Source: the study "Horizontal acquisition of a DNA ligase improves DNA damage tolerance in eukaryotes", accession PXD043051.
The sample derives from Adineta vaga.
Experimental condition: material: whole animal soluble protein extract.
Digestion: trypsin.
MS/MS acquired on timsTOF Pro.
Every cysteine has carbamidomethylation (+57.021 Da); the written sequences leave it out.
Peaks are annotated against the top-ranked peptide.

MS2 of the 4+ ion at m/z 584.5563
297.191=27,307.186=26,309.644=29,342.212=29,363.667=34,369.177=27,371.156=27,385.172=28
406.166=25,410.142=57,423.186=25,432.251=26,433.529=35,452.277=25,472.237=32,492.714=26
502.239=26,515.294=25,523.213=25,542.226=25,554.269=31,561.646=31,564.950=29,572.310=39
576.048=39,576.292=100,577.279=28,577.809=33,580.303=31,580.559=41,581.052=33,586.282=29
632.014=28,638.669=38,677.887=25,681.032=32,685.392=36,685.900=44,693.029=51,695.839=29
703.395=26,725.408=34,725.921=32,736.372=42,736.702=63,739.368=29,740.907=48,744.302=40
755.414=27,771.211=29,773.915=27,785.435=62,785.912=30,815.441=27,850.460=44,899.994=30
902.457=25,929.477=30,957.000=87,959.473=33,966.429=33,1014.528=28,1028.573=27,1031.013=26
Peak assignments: 410.14 = b3 | 576.29 = y5 | 580.30 = p-NH3⁴⁺ | 580.56 = p-NH3⁴⁺ M+1 | 681.03 = y18³⁺ | 685.39 = y12²⁺ | 966.43 = b8 | 1031.01 = b18²⁺
First choice: MYDVEAEKVNTLIRPDGEKK
P(correct): 35%
Other contenders: KMYDVEAEKVNTLIRPDGEK (prob. 25%)
More than one sequence is compatible with the scan.